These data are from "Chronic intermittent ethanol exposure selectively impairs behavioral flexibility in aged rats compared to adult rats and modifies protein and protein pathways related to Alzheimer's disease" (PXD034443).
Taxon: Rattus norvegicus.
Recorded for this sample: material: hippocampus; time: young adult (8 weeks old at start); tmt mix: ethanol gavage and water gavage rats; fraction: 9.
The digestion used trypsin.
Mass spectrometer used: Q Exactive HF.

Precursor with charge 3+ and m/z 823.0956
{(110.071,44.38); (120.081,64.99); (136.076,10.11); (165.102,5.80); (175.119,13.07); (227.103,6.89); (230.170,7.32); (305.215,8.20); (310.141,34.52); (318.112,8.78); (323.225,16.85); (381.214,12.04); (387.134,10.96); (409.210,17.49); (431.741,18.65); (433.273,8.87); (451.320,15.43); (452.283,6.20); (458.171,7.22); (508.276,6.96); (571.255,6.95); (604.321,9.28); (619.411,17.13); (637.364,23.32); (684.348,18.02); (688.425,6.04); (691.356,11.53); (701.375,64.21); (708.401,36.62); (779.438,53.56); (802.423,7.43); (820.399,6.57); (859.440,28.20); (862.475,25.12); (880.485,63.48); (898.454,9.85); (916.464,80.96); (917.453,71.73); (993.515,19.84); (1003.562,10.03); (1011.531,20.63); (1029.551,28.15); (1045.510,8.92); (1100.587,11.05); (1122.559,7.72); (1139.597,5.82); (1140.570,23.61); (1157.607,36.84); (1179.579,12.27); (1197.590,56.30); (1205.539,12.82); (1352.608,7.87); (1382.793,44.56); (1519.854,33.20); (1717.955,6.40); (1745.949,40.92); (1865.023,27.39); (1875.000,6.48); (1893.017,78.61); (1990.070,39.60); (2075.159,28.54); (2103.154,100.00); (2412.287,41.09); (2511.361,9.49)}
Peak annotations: 916.464 y9+ | 120.081 imm(F) | 701.375 y6+ | 880.485 b6+ | 1197.590 b9+ | 779.438 b5+ | 1157.607 y12+ | 708.401 b4+ | 859.440 y8+ | 1029.551 y10+ | 862.475 b6-H2O+ | 1140.570 b8+ | 637.364 b3+ | 1011.531 b7+ | 993.515 b7-H2O+ | 684.348 y6-NH3+ | 175.119 y1+ | 1179.579 b9-H2O+ | 1100.587 y11+ | 898.454 y9-H2O+ | 604.321 y5+ | 318.112 int(MEG) | 305.215 cleaved tag | 1122.559 b8-H2O+ | 802.423 y7+ | 452.283 b1+ | 1139.597 y12-H2O+
Plausible peptides:
- (+304.21)-FGQAATMEGIGAIGGTPPAFNR | 0.99
Theoretical neutral mass: 2466.2650 Da; Share of listed intensity explained: 47%; Backbone bonds with an ion: 17 of 21; Stretches of unproven order: G2-Q3, P18-N21